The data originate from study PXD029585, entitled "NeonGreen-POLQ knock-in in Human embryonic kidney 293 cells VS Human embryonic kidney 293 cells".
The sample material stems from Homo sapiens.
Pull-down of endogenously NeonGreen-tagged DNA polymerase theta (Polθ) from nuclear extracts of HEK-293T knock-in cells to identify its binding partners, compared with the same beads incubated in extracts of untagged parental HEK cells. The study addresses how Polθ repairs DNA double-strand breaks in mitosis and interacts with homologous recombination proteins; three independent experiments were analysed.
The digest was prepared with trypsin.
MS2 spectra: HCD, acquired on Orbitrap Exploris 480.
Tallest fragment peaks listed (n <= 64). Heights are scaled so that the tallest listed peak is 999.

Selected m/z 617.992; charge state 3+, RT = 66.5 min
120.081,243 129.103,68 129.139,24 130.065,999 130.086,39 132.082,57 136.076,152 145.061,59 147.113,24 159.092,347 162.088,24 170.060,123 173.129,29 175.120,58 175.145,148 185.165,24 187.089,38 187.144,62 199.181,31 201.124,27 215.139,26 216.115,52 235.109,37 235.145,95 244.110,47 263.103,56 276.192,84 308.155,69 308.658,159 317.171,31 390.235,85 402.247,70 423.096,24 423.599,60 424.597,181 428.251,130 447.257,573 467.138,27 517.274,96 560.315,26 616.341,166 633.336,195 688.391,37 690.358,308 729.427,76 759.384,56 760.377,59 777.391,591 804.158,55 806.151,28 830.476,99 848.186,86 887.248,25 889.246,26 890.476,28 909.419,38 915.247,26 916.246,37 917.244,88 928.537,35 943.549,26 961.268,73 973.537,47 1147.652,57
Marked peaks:
ion	m/z
y1	175.120
y3	402.247
y4	517.274
y5	616.341
y6	729.427
y7	830.476
y8	943.549
y10	1147.652
b2	263.103
b8	909.419
a2	235.109
immonium F	120.081
Candidate: FDADQKGFITIVDVQR
ID confidence: 99%
PTMs: none | Molecular formula: C83H130N22O26 | Calculated monoisotopic mass: 1850.9527 Da | From protein: Glycerol-3-phosphate dehydrogenase, mitochondrial (GPD2, P43304) | Location: 635-650 | Taxon: Homo sapiens | Residues the ladder does not order: F1-D2, A3-K6, G7-F8, V14-Q15